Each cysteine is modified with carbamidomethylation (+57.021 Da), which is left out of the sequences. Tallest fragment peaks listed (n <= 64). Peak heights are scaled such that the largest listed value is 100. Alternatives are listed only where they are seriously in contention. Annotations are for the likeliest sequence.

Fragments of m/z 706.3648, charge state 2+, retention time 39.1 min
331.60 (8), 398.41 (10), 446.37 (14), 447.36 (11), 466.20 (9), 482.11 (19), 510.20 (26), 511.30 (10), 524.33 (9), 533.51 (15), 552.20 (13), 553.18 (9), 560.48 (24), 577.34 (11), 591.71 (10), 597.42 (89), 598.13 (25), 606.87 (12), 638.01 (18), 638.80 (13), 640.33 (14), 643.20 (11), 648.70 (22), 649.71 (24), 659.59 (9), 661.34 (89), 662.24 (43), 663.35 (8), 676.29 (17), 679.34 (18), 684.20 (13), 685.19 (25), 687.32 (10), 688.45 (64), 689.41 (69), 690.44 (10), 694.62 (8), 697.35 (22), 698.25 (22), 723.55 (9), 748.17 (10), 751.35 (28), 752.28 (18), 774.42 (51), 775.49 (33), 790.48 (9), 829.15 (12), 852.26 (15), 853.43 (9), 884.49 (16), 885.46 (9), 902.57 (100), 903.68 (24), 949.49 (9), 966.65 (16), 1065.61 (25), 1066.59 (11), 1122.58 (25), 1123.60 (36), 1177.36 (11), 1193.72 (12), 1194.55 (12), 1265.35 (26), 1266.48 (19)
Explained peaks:
m/z 446.37: y4
m/z 661.34: y6
m/z 774.42: y7
m/z 902.57: y8
m/z 1065.61: y9
m/z 533.51: y9++
m/z 1122.58: y10
m/z 1193.72: y11
m/z 597.42: y11++
m/z 510.20: b5
m/z 751.35: b7
m/z 884.49: y8-H2O
m/z 949.49: b9-NH3
m/z 697.35: p-H2O++
m/z 511.30: b5 isotope
m/z 662.24: y6 isotope
m/z 775.49: y7 isotope
m/z 903.68: y8 isotope
m/z 1066.59: y9 isotope
Candidates:
#1 AFAGYQITNDLAK, confident, 99%
Mods: none
Chemical formula: C64H98N16O20
Cleavages seen: 7 of 12
Precursor neutral mass: 1410.715 Da
Stretches of unproven order: A1-F2, T8-N9, D10-K13

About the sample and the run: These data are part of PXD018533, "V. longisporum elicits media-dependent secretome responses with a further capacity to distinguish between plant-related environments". The analysed material came from Verticillium longisporum. Experimental condition: strain: Vl43; material: culture supernatant (exoproteome); medium: simulated xylem medium; time: 4 days in test medium after 4 days pre-culture. Digest: trypsin. Instrument: LTQ Orbitrap Velos, CID. Low-resolution MS/MS; allow 0.5 m/z on fragment masses.